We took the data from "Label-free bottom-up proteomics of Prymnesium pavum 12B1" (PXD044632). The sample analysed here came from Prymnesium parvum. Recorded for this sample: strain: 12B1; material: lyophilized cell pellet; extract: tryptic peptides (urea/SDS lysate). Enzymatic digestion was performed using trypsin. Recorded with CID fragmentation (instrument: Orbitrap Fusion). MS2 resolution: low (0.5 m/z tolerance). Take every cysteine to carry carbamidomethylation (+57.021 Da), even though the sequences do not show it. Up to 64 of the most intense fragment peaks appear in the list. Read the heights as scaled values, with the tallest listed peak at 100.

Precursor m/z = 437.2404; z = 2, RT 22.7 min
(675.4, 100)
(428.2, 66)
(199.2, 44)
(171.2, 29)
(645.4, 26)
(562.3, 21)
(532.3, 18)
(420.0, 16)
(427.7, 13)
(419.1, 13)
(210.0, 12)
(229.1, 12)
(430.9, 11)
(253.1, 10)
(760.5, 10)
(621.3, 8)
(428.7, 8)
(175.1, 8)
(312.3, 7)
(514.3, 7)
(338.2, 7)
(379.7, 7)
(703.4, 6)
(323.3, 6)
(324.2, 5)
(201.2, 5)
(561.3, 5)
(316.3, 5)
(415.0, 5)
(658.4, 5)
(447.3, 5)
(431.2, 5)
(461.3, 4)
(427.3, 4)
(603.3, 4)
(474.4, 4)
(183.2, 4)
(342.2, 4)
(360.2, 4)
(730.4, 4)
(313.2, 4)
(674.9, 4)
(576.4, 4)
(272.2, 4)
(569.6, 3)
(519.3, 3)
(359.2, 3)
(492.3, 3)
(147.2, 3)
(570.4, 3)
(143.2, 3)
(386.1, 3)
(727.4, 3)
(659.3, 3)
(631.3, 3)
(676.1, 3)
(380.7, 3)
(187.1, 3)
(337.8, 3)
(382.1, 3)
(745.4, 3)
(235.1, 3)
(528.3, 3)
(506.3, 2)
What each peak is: {"175.1": "y1 +R", "360.2": "y3 +NA", "447.3": "y4 +S", "562.3": "y5 +D", "675.4": "y6 +I", "199.2": "b2 +VV", "312.3": "b3 +I", "427.3": "b4 +D", "514.3": "b5 +S", "342.2": "y3-H2O", "658.4": "y6-NH3", "171.2": "a2", "428.2": "p-H2O²⁺"}
Top hit: VVIDSNAR
Confidence in the match: secure, 98%
Theoretical neutral mass: 872.4716 Da; Error: -6.1 ppm; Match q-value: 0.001; Protein: Fungal lipase-type domain-containing protein (AB1Y20_021389, A0AB34JJM3); Protein's organism: Prymnesium parvum; Order not fixed by the main ion series: N6-A7